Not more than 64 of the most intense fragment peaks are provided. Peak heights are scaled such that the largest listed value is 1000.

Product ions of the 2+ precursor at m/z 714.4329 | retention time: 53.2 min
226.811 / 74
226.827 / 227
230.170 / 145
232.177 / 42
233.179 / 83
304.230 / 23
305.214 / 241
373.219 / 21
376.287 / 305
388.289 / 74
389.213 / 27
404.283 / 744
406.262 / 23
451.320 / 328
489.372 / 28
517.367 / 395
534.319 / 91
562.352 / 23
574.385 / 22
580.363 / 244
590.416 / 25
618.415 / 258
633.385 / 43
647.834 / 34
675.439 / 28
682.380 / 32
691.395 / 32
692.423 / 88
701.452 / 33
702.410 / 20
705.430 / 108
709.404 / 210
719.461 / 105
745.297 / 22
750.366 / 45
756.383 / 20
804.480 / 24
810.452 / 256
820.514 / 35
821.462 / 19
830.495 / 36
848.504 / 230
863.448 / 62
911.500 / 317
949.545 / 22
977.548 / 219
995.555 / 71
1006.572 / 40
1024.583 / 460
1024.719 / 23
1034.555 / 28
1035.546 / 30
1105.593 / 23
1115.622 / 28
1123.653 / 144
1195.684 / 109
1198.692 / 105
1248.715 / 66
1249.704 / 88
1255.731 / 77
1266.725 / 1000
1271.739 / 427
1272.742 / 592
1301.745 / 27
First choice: [TMTpro]-VLTTEEK[TMTpro]
Chance of being right: 0.99
Modifications: a TMTpro tag on the N-terminus and a TMTpro tag on K7 | Chemical formula: C51[13C]14H112N10[15N]4O20 | Precursor error: -1.1 ppm | Source protein: Uncharacterized protein (Bd3802, Q6MGW7) | Location: 153-159 | Organism: Bdellovibrio bacteriovorus | Order not shown by the fragments: none
Peak annotations: y1 = 451.320, y2 = 580.363, y3 = 709.404, y4 = 810.452, y5 = 911.500, y6 = 1024.583, b1 = 404.283, b2 = 517.367, b3 = 618.415, b4 = 719.461, b5 = 848.504, b6 = 977.548, y2-H2O = 562.352, y3-H2O = 691.395, y6-H2O = 1006.572, b4-H2O = 701.452, b5-H2O = 830.495, a1 = 376.287, a2 = 489.372, a3 = 590.416, a5 = 820.514, parent-H2O(2+) = 705.430, cleaved tag = 305.214

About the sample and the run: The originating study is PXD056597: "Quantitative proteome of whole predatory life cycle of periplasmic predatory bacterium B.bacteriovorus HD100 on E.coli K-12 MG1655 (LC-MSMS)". Sample source (organism): Bdellovibrio bacteriovorus HD100. Sample conditions: strain: HD100 and K-12 MG1655; material: cell pellet; genotype: wild type; medium: Ca/HEPES buffer. Proteolysis: trypsin. Recorded on Orbitrap Fusion Lumos.